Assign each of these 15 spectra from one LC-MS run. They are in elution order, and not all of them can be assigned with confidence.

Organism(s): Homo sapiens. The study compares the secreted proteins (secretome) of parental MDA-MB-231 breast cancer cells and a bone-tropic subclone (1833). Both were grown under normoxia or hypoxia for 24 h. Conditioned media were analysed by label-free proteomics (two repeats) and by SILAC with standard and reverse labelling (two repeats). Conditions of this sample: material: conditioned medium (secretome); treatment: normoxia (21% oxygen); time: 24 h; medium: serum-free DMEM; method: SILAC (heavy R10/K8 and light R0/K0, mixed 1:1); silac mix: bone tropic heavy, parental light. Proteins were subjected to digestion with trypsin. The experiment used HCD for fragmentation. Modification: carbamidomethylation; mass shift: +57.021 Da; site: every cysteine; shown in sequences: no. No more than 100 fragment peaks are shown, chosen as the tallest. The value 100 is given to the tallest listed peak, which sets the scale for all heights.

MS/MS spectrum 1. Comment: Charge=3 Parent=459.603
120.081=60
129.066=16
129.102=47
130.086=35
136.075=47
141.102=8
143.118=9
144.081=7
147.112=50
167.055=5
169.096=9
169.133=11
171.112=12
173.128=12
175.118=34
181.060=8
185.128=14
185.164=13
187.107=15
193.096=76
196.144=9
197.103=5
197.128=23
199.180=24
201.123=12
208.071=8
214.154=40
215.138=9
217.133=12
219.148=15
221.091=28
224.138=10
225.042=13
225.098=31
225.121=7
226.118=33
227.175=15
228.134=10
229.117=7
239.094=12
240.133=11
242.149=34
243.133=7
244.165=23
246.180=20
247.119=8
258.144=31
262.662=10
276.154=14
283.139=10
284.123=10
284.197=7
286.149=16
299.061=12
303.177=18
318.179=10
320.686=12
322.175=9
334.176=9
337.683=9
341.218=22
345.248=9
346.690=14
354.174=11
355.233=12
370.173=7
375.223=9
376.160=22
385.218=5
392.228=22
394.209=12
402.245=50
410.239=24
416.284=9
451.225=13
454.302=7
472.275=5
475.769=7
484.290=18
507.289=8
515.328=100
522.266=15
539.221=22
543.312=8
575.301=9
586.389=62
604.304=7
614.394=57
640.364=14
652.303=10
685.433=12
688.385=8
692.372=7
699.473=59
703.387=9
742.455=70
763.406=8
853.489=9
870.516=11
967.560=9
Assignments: 175.118 -> y1, 303.177 -> y2, 402.245 -> y3, 515.328 -> y4, 614.394 -> y5, 685.433 -> y6, 742.455 -> y7, 870.516 -> y8, 967.560 -> y9, 484.290 -> y9^2, 242.149 -> b2, 410.239 -> b4, 507.289 -> b5, 692.372 -> b7, 763.406 -> b8, 286.149 -> y2-NH3, 385.218 -> y3-NH3, 853.489 -> y8-NH3, 475.769 -> y9-NH3^2, 224.138 -> b2-H2O, 225.121 -> b2-NH3, 322.175 -> b3-NH3, 392.228 -> b4-H2O, 214.154 -> a2, 228.134 -> int(GAV), 283.139 -> int(PQG), 284.197 -> int(AVL), 341.218 -> int(LVQ), 354.174 -> int(APQG), 394.209 -> int(PAPQ), 451.225 -> int(PAPQG), 522.266 -> int(PAPQGA)
Likeliest peptide: QIPAPQGAVLVQR - 0.99
Molecular formula: C61H105N19O17
Protein's organism: Homo sapiens

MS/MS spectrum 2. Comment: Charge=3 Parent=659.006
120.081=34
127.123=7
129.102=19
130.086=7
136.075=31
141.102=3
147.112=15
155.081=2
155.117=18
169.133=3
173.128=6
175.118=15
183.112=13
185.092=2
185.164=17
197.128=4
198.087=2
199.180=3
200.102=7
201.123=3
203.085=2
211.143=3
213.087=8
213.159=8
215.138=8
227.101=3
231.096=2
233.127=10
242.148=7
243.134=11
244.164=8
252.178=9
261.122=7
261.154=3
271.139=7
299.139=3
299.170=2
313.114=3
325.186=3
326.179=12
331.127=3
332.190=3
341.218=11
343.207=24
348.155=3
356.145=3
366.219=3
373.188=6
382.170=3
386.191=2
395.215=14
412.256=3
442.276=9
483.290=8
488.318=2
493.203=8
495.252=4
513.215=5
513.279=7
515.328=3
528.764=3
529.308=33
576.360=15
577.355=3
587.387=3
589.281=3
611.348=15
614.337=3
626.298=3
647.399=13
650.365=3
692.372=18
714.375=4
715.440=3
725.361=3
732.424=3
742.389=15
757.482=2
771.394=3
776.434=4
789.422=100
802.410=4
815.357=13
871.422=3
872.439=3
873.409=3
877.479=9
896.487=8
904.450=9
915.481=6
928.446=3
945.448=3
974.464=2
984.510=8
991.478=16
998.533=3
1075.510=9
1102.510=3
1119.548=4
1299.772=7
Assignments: 175.118 -> y1, 343.207 -> y3, 442.276 -> y4, 529.308 -> y5, 692.372 -> y6, 789.422 -> y7, 395.215 -> y7^2, 904.450 -> y8, 991.478 -> y9, 1119.548 -> y10, 213.159 -> b2, 341.218 -> b3, 412.256 -> b4, 483.290 -> b5, 611.348 -> b6, 742.389 -> b7, 326.179 -> y3-NH3, 974.464 -> y9-NH3, 1102.510 -> y10-NH3, 725.361 -> b7-NH3, 185.164 -> a2, 169.133 -> int(VP-CO), 185.092 -> int(DP-CO), 197.128 -> int(VP), 200.102 -> int(QA), 213.087 -> int(DP), 233.127 -> int(PY-CO), 242.148 -> int(LQ), 261.122 -> int(PY), 271.139 -> int(QAA), 299.170 -> int(VQA), 348.155 -> int(PYS), 373.188 -> int(QML), 136.075 -> imm Y
Likeliest peptide: LVQAAQMLQSDPYSVPAR selected as M+1 - 0.90
Molecular formula: C86H140N24O27S
Protein's organism: Homo sapiens

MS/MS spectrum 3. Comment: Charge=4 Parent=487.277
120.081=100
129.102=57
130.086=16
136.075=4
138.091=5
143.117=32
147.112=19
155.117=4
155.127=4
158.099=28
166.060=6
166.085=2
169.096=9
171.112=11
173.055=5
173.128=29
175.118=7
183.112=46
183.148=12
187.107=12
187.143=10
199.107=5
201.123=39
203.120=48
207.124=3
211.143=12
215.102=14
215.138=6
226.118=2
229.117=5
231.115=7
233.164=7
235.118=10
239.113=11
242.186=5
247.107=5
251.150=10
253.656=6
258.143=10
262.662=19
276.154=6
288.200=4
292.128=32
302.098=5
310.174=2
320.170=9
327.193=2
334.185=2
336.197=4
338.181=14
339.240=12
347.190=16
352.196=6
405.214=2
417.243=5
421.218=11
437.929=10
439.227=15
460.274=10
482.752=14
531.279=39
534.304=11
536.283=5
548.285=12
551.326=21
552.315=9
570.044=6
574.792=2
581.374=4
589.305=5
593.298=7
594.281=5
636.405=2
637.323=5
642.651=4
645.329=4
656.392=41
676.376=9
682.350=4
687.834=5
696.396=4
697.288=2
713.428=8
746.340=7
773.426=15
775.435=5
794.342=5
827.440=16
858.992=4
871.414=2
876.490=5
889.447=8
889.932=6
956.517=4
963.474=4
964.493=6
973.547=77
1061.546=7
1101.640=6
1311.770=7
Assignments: 175.118 -> y1, 417.243 -> y3, 548.285 -> y4, 676.376 -> y5, 876.490 -> y7, 1101.640 -> y9, 551.326 -> y9^2, 1311.770 -> y11, 656.392 -> y11^2, 437.929 -> y11^3, 231.115 -> b2, 973.547 -> b9, 827.440 -> b8-H2O, 956.517 -> b9-NH3, 203.120 -> a2, 292.128 -> int(SGF), 339.240 -> int(PLK), 405.214 -> int(SGFI), 636.405 -> int(PLKPTV), 120.081 -> imm F
Likeliest peptide: MVSGFIPLKPTVKMLER - 0.99
Molecular formula: C89H152N22O22S2

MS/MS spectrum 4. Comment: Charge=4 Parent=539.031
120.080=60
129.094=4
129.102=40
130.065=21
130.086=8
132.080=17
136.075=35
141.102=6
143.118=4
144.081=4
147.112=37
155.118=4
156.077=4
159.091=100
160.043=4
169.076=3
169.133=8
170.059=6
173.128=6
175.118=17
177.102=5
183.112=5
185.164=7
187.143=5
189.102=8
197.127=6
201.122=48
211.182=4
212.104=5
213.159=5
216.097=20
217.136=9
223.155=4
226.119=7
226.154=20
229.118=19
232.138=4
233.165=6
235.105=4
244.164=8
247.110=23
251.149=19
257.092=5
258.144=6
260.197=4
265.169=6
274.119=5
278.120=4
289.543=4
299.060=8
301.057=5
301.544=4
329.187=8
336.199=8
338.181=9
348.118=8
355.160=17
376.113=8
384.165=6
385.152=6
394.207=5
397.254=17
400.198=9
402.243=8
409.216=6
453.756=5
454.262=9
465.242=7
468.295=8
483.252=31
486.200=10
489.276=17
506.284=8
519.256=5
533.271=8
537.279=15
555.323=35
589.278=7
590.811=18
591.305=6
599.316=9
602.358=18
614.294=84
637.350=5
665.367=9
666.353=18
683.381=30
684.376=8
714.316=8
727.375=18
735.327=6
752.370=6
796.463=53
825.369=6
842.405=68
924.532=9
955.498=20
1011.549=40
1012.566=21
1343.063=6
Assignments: 147.112 -> y1, 260.197 -> y2, 397.254 -> y3, 468.295 -> y4, 555.323 -> y5, 683.381 -> y6, 796.463 -> y7, 924.532 -> y8, 1011.549 -> y9, 506.284 -> y9^2, 599.316 -> y10^2, 226.154 -> b2, 483.252 -> b4, 614.294 -> b5, 727.375 -> b6, 842.405 -> b7, 955.498 -> b8, 129.102 -> y1-H2O, 130.086 -> y1-NH3, 665.367 -> y6-H2O, 666.353 -> y6-NH3, 453.756 -> y8-H2O^2, 454.262 -> y8-NH3^2, 590.811 -> y10-NH3^2, 336.199 -> b3-H2O, 465.242 -> b4-H2O, 825.369 -> b7-NH3, 201.122 -> int(ID-CO), 216.097 -> int(SQ), 223.155 -> int(HL-CO), 226.119 -> int(PQ), 229.118 -> int(ID), 251.149 -> int(HL), 274.119 -> int(WS), 355.160 -> int(PQE), 409.216 -> int(SAHL), 486.200 -> int(PQEM), 159.091 -> imm W
Likeliest peptide: KPQEMIDIWSQLQSAHLK selected as M+1 - 0.90
Molecular formula: C96H154N26O28S
Protein's organism: Homo sapiens

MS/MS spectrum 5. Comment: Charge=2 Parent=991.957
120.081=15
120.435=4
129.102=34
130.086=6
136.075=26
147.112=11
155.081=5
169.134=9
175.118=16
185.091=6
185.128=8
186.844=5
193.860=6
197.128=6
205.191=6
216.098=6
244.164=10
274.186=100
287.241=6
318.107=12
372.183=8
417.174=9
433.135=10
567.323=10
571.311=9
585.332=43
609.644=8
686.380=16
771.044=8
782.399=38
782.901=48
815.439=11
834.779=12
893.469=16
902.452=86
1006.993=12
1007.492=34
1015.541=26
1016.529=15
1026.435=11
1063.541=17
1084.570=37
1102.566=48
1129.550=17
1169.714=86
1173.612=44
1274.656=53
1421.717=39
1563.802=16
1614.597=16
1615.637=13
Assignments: 175.118 -> y1, 274.186 -> y2, 585.332 -> y5, 686.380 -> y6, 902.452 -> y8, 1015.541 -> y9, 1102.566 -> y10, 1173.612 -> y11, 1274.656 -> y12, 1421.717 -> y13, 318.107 -> b3, 433.135 -> b4, 372.183 -> y3-NH3, 567.323 -> y5-H2O, 1084.570 -> y10-H2O, 169.134 -> int(PV-CO), 197.128 -> int(PV), 120.081 -> imm F
Likeliest peptide: ADMDQFTASISETPVDVR selected as M+1 - 0.85
Molecular formula: C83H132N22O32S
Protein's organism: Homo sapiens

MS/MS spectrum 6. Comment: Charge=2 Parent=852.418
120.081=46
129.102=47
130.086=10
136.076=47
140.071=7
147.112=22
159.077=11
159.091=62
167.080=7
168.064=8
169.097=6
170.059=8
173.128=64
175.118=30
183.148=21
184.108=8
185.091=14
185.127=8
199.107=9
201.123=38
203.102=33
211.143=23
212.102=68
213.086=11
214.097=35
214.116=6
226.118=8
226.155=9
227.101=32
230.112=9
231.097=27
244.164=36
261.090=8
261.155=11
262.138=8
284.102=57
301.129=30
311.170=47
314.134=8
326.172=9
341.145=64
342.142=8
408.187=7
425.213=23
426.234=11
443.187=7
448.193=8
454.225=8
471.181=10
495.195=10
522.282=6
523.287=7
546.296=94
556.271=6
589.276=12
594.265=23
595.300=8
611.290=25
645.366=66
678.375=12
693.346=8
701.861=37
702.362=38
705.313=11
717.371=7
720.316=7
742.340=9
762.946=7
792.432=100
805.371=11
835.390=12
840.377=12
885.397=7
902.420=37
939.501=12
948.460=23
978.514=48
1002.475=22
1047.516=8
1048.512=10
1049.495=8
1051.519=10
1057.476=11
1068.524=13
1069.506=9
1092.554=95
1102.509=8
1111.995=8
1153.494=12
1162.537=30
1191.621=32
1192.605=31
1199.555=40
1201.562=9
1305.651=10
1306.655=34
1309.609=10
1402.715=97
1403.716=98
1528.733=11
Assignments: 175.118 -> y1, 546.296 -> y6, 645.366 -> y7, 792.432 -> y8, 978.514 -> y9, 1092.554 -> y10, 1191.621 -> y11, 1402.715 -> y13, 701.861 -> y13^2, 301.129 -> b2, 611.290 -> b5, 1528.733 -> b14, 693.346 -> y13-NH3^2, 284.102 -> b2-NH3, 495.195 -> b4-NH3, 594.265 -> b5-NH3, 214.116 -> int(VGG), 311.170 -> int(PNV), 425.213 -> int(NPNV), 448.193 -> int(NWF), 120.081 -> imm F, 159.091 -> imm W, 702.362 -> y13^2+i, 1403.716 -> y13+i
Likeliest peptide: WNPNVNWFVGGGSIR selected as M+1 - 0.85
Molecular formula: C79H111N23O20
Protein's organism: Homo sapiens

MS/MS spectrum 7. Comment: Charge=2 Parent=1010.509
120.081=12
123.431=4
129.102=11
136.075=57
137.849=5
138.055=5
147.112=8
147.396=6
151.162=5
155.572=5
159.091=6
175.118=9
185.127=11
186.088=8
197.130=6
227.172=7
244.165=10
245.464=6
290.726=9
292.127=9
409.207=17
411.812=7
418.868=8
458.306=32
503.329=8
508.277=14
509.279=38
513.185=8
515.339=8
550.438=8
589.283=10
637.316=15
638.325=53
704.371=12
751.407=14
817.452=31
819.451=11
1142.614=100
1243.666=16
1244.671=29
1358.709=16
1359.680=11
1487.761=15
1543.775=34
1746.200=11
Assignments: 175.118 -> y1, 458.306 -> y4, 704.371 -> y6, 817.452 -> y7, 1142.614 -> y10, 1243.666 -> y11, 1358.709 -> y12, 1543.775 -> y14, 185.127 -> b2, 186.088 -> int(QG), 292.127 -> int(YQ), 136.075 -> imm Y, 1244.671 -> y11+i
Likeliest peptide: LAYQGQDTPEVLMDIGLR selected as M+1 - 0.85 / LAYQ[+0.9840]GQDTPEVLMDIGLR - 0.05
Molecular formula: C88H143N23O29S
Protein's organism: Homo sapiens

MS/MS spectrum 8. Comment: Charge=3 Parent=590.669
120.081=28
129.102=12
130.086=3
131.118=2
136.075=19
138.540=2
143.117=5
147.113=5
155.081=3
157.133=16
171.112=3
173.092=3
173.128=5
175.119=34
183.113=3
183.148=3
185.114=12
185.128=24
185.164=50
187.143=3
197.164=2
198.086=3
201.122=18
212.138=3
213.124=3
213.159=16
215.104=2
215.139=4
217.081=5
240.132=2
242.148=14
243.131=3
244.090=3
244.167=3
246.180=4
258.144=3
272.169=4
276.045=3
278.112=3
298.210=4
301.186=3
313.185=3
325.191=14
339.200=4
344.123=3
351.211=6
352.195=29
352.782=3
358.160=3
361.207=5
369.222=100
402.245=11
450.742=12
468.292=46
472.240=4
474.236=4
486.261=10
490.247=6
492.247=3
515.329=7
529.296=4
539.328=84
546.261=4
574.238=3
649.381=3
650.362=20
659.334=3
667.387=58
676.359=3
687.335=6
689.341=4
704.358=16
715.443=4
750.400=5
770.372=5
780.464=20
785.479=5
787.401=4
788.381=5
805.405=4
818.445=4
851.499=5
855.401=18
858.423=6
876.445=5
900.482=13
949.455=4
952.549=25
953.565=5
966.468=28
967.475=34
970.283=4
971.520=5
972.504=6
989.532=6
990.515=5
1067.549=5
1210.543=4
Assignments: 175.119 -> y1, 272.169 -> y2, 369.222 -> y3, 185.114 -> y3^2, 468.292 -> y4, 539.328 -> y5, 667.387 -> y6, 780.464 -> y7, 851.499 -> y8, 952.549 -> y9, 185.128 -> b2, 298.210 -> b3, 704.358 -> b6, 989.532 -> b9, 351.211 -> y3-H2O, 352.195 -> y3-NH3, 650.362 -> y6-NH3, 687.335 -> b6-NH3, 900.482 -> b8-H2O, 971.520 -> b9-H2O, 972.504 -> b9-NH3, 157.133 -> a2, 676.359 -> a6, 143.117 -> int(AV-CO), 155.081 -> int(TA-H2O), 171.112 -> int(AV), 173.092 -> int(TA), 187.143 -> int(IT-CO), 215.139 -> int(IT), 242.148 -> int(LQ), 243.131 -> int(LE), 244.090 -> int(EN), 278.112 -> int(NY), 313.185 -> int(ALQ), 136.075 -> imm Y
Likeliest peptide: LALENYITALQAVPPR selected as M+1 - 0.90
Molecular formula: C81H133N21O23
Protein's organism: Homo sapiens

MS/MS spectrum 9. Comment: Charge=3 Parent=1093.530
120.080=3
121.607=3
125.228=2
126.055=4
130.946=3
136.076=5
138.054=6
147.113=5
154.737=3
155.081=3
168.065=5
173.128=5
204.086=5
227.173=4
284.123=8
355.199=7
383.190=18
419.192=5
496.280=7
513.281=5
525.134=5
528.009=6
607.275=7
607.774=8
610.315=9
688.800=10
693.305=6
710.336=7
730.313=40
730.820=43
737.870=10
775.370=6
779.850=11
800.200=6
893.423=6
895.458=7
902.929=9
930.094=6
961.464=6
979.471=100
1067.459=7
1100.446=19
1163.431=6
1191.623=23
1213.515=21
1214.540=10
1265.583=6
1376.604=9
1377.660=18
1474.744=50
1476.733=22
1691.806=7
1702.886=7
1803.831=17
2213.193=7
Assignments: 147.113 -> y1, 710.336 -> y6, 979.471 -> y9, 1191.623 -> y11, 1474.744 -> y14, 737.870 -> y14^2, 1100.446 -> b10, 1213.515 -> b11, 607.275 -> b11^2, 1376.604 -> b12, 688.800 -> b12^2, 1803.831 -> b16, 693.305 -> y6-NH3, 961.464 -> y9-H2O, 730.313 -> b13-H2O^2, 730.820 -> b13-NH3^2, 779.850 -> b14-H2O^2, 893.423 -> b16-H2O^2, 155.081 -> int(PG), 284.123 -> int(PGE), 383.190 -> int(PGEV), 419.192 -> int(AFEA), 120.080 -> imm F, 136.076 -> imm Y, 607.774 -> b11^2+i
Likeliest peptide: PSSSVMNMHEIYTVLNPGEVLPTAFEASEK selected as M+1 - 0.90
Molecular formula: C144H225N35O48S2
Protein's organism: Homo sapiens

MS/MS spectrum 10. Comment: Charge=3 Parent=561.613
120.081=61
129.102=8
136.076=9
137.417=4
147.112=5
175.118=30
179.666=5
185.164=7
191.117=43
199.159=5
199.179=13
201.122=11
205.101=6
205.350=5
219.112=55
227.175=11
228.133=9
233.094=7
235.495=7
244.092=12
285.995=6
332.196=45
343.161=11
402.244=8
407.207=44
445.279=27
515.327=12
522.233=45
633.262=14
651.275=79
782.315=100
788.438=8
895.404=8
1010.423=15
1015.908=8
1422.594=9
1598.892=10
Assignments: 175.118 -> y1, 407.207 -> y3, 522.233 -> y4, 651.275 -> y5, 782.315 -> y6, 895.404 -> y7, 1010.423 -> y8, 219.112 -> b2, 332.196 -> b3, 445.279 -> b4, 633.262 -> y5-H2O, 191.117 -> a2, 199.179 -> int(LL-CO), 205.101 -> int(TM-CO), 227.175 -> int(LL), 228.133 -> int(VQ), 233.094 -> int(TM), 244.092 -> int(QD), 343.161 -> int(VQD), 120.081 -> imm F
Likeliest peptide: AFLLVQDIMEDTMR selected as M+1 - 0.90
Molecular formula: C73H120N18O23S2
Protein's organism: Homo sapiens

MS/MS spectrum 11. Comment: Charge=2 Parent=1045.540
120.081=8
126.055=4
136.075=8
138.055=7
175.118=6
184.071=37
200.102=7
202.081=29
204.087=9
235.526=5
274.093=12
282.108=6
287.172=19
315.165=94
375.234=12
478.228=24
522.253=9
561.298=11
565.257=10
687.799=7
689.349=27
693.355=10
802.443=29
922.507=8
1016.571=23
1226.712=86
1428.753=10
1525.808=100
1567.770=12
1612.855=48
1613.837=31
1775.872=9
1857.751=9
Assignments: 175.118 -> y1, 375.234 -> y3, 561.298 -> y5, 689.349 -> y6, 802.443 -> y7, 1016.571 -> y9, 1226.712 -> y11, 1428.753 -> y13, 1525.808 -> y14, 1612.855 -> y15, 202.081 -> b2, 315.165 -> b3, 478.228 -> b4, 565.257 -> b5, 184.071 -> b2-H2O, 287.172 -> a3, 200.102 -> int(QA), 136.075 -> imm Y
Likeliest peptide: [+43.0058]-SALYSPSDPLTLLQADTVR - 0.99
Molecular formula: C91H148N24O32
Protein's organism: Homo sapiens

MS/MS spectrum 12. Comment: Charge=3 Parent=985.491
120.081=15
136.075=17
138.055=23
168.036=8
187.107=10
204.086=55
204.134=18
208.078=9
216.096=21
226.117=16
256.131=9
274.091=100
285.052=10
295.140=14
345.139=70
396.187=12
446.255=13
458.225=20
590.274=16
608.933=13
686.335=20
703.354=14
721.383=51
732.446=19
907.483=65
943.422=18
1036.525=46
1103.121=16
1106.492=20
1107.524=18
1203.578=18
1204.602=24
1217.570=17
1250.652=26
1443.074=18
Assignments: 204.134 -> y2, 446.255 -> y4, 721.383 -> y6, 907.483 -> y8, 1036.525 -> y9, 1250.652 -> y11, 216.096 -> b2, 345.139 -> b3, 458.225 -> b4, 686.335 -> b6, 943.422 -> b8, 1106.492 -> b9, 187.107 -> y2-NH3, 226.117 -> int(PQ), 120.081 -> imm F, 136.075 -> imm Y
Likeliest peptide: TNEIVEEQYTPQSLATLESVFQELGK selected as M+1 - 0.90
Molecular formula: C130H205N31O47
Protein's organism: Homo sapiens

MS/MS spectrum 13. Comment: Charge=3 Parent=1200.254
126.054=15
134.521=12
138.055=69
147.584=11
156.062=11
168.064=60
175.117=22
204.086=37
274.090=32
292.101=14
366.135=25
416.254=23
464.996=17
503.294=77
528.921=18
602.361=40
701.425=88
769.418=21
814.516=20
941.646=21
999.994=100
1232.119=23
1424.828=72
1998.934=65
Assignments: 175.117 -> y1, 416.254 -> y3, 503.294 -> y4, 602.361 -> y5, 701.425 -> y6, 814.516 -> y7, 999.994 -> y17^2, 769.418 -> b7
Likeliest peptide: DGQILELADSTQTQVPLGEDEQDDWIVVSQLR selected as M+1 - 0.90
Molecular formula: C154H245N41O58
Protein's organism: Homo sapiens

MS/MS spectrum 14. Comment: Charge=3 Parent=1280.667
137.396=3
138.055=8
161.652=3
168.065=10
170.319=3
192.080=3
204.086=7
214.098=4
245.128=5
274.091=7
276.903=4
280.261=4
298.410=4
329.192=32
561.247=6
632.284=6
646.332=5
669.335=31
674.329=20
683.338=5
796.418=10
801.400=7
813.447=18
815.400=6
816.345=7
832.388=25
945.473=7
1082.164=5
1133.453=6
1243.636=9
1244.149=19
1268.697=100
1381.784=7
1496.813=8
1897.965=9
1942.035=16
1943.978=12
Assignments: 329.192 -> y3, 669.335 -> y6, 832.388 -> y7, 945.473 -> y8, 1268.697 -> y11, 1381.784 -> y12, 1942.035 -> y17, 813.447 -> b7, 1897.965 -> b17, 214.098 -> y4-NH3^2, 683.338 -> b6-NH3, 796.418 -> b7-NH3, 245.128 -> int(PF), 561.247 -> int(PFMAN), 674.329 -> int(PFMANI)
Likeliest peptide: QLESNKIPELDMTEVVAPFMANIPLLLYPQDGPR selected as M+1 - 0.55

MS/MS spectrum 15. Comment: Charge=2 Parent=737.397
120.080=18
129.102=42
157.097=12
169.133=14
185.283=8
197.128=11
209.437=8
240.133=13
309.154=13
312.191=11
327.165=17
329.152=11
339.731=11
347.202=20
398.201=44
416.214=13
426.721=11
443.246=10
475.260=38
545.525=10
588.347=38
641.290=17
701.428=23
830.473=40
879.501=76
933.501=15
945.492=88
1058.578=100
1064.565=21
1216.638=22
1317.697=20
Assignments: 347.202 -> y3, 475.260 -> y4, 588.347 -> y5, 701.428 -> y6, 830.473 -> y7, 945.492 -> y8, 1058.578 -> y9, 1216.638 -> y11, 1317.697 -> y12, 157.097 -> b1, 416.214 -> b4, 240.133 -> b2-H2O, 327.165 -> b3-H2O, 398.201 -> b4-H2O, 129.102 -> a1
Likeliest peptide: [+43.0058]-LTSALDELLQATR - 0.99
Molecular formula: C62H108N18O23
Protein's organism: Homo sapiens